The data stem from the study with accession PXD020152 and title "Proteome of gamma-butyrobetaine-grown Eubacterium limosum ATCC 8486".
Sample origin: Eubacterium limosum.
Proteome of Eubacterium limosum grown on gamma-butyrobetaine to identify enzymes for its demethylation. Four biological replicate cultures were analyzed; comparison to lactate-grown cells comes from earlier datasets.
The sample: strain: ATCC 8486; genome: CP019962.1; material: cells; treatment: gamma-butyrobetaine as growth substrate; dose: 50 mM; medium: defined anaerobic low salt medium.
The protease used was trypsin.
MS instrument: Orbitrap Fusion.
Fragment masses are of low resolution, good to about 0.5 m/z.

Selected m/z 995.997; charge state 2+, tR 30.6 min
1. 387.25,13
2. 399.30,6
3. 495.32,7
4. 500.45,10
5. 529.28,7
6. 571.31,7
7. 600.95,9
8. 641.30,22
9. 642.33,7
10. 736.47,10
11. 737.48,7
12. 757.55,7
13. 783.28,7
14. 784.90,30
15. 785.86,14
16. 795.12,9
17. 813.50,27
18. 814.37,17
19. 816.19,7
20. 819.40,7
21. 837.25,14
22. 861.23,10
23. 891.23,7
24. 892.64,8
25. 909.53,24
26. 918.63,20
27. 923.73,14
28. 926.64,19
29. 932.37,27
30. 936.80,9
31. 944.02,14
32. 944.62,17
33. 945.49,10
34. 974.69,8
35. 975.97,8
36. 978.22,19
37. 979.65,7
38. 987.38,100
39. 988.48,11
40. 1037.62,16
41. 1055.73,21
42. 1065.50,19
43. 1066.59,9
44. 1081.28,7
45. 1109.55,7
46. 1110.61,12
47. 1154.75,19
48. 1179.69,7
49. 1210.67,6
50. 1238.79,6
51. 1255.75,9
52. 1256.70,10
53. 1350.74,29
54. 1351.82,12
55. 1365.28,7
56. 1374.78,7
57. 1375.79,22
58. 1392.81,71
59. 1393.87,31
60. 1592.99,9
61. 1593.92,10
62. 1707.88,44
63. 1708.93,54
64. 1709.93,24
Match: AWELVHTVELGDIEDHK - almost certain
Modified residues: none; Calculated mass: 1989.9796 Da; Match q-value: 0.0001; Neutral mass: 1989.979 Da; Order not shown by the fragments: A1-E3, G11-D12, I13-E14, H16-K17
Fragment annotation: {"987.38": "precursor-18^2", "1392.81": "y12", "1708.93": "b15 13C", "1707.88": "b15", "1393.87": "y12 13C", "1350.74": "b12", "813.50": "y7", "909.53": "y8-17", "641.30": "y5", "1375.79": "y12-17", "1055.73": "y9", "918.63": "b8-18", "926.64": "y8", "1154.75": "y10", "1065.50": "b9", "814.37": "y7 13C", "1037.62": "y9-18 or a9", "387.25": "b3", "1351.82": "b12 13C", "736.47": "b6", "500.45": "b4", "1593.92": "b14 13C", "1255.75": "y11", "1066.59": "b9 13C", "936.80": "b8", "1592.99": "b14", "571.31": "a5", "819.40": "b7-18", "642.33": "y5 13C", "1374.78": "y12-18", "399.30": "y3", "1238.79": "y11-17"}